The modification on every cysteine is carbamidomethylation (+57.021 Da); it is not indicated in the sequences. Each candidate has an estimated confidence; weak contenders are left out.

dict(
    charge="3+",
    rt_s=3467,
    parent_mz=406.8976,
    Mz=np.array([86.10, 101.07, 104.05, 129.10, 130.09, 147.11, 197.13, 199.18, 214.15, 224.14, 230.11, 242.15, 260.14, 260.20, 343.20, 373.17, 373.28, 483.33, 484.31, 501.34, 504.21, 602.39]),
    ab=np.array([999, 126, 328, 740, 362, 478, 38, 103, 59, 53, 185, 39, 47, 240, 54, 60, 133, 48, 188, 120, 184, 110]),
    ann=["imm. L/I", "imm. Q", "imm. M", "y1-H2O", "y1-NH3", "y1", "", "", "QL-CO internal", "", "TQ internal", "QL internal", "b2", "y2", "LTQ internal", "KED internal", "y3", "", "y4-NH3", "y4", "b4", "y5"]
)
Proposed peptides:
#1 MKEDLTQLIK 99%
Modifications: none
Formula: C53H95N13O17S
Calculated monoisotopic mass: 1217.6690 Da
Matched intensity: 95%
Measured neutral mass: 1217.671 Da
Residues whose order the peaks leave open: M1-K2, E3-D4

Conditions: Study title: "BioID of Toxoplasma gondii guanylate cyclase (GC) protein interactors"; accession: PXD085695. The sample was obtained from Toxoplasma gondii RH. The digestion used trypsin. Run on Q Exactive.